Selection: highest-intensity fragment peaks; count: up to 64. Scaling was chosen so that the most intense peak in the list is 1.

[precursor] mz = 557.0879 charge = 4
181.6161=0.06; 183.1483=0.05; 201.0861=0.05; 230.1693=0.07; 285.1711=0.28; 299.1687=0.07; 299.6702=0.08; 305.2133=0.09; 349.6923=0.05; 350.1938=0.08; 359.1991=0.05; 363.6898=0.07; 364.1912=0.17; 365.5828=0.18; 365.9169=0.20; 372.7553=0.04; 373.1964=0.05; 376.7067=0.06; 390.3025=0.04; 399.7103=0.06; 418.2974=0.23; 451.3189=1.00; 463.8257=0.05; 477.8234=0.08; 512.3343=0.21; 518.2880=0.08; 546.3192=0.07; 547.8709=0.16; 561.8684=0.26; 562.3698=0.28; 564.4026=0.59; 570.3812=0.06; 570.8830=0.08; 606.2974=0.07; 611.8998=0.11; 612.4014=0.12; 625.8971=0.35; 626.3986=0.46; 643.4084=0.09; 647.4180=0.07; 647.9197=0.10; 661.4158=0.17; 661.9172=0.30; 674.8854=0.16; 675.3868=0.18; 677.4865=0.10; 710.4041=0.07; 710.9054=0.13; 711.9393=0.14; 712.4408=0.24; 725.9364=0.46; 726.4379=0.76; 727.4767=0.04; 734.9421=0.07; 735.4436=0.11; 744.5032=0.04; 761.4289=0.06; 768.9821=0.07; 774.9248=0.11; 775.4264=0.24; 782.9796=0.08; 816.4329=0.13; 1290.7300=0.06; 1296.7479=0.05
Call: [TMTpro]-LAVRPLS[Phospho]VQAEILK[TMTpro], very strong
PTMs: a TMTpro tag on the N-terminus, phosphorylation on S7 and a TMTpro tag on K14
Monoisotopic mass: 2224.3205 Da
Explained intensity: 57%
Bond coverage: 8 of 13
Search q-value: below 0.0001
Protein match: Tyrosine-protein phosphatase non-receptor type 13 (PTPN13, Q12923)
Position in protein: 920-933
Taxon: Homo sapiens
Measured neutral mass: 2224.322 Da
Order not fixed by the main ion series: A2-R4, P5-L6, S7-Q9
Matched peaks: 299.1687 -> int. VQA | 305.2133 -> cleaved tag | 372.7553 -> b4²⁺ | 390.3025 -> a1 | 418.2974 -> b1 | 451.3189 -> y1 | 477.8234 -> b6²⁺ | 512.3343 -> b7-H3PO4²⁺ | 561.8684 -> b8-H3PO4²⁺ | 562.3698 -> b8-H3PO4²⁺+i | 564.4026 -> y2 | 625.8971 -> b9-H3PO4²⁺ | 626.3986 -> b9-H3PO4²⁺+i | 661.4158 -> b10-H3PO4²⁺ | 674.8854 -> b9²⁺ | 675.3868 -> b9²⁺+i | 677.4865 -> y3 | 710.4041 -> b10²⁺ | 725.9364 -> b11-H3PO4²⁺ | 726.4379 -> b11-H3PO4²⁺+i | 727.4767 -> b4-NH3 | 744.5032 -> b4 | 774.9248 -> b11²⁺

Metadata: Sample species: Homo sapiens. Sample conditions: strain: RPE1; material: cells; tmt mix: wild type and Cdh1 mutant, barasertib and untreated. The peptides result from digestion with trypsin. The measurements used Orbitrap Eclipse as the mass spectrometer and HCD for fragmentation.